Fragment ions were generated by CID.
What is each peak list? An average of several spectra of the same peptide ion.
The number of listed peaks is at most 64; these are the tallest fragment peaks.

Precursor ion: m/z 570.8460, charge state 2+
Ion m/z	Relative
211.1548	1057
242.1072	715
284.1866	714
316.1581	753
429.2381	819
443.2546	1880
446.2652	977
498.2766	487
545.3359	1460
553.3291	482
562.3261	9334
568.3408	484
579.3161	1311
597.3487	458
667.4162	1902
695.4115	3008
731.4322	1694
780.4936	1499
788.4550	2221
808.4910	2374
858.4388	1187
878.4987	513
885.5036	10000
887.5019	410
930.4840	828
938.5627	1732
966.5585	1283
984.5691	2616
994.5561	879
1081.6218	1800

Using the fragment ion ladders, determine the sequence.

The 2+ precursor at m/z 570.8460 corresponds to a neutral mass of 1139.677 Da.

y ladder (C-terminus first), start = water + proton (19.018):
y ion 446.2652: +427.2474 = an unread stretch
y ion 545.3359: +99.0707 = V
y ion 731.4322: +186.0963 = a gap that may be W, or S + V (this step gives no order)
y ion 788.4550: +57.0228 = G
y ion 885.5036: +97.0486 = P
y ion 984.5691: +99.0655 = V
Step from the final y ion to the whole peptide (MH+): 156.12 = R

b series (read from the N-terminus; start 1.007, a proton):
b ion 695.4115: +694.4042 = an unread stretch
b ion 808.4910: +113.0795 = L/I
b ion 966.5585: +158.0675 = a gap that may be A + S, or G + T (this step gives no order)
Between the last b ion and the whole peptide (MH+ - H2O): 156.12 = R

The steps fix RVPG[186.0963]VL[158.0675]R, where a mass stands for residues that they leave open. I and L are not distinguished.

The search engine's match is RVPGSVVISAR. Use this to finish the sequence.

Gap 186.0963 -> SV (186.100)
Gap 158.0675 -> SA (158.069)
The whole peptide comes to 1139.677 Da, against 1139.677 measured.

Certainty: 0.99
Peak identities:
m/z 446.2652: y4
m/z 545.3359: y5
m/z 731.4322: y7
m/z 788.4550: y8
m/z 885.5036: y9
m/z 443.2546: y9(2+)
m/z 984.5691: y10
m/z 695.4115: b7
m/z 808.4910: b8
m/z 966.5585: b10
m/z 316.1581: y3-17
m/z 429.2381: y4-17
m/z 579.3161: b6-17
m/z 878.4987: b9-17
m/z 667.4162: a7
m/z 780.4936: a8
m/z 938.5627: a10
m/z 562.3261: precursor-17(2+)
m/z 242.1072: internal PGS
m/z 553.3291: internal PGSVVI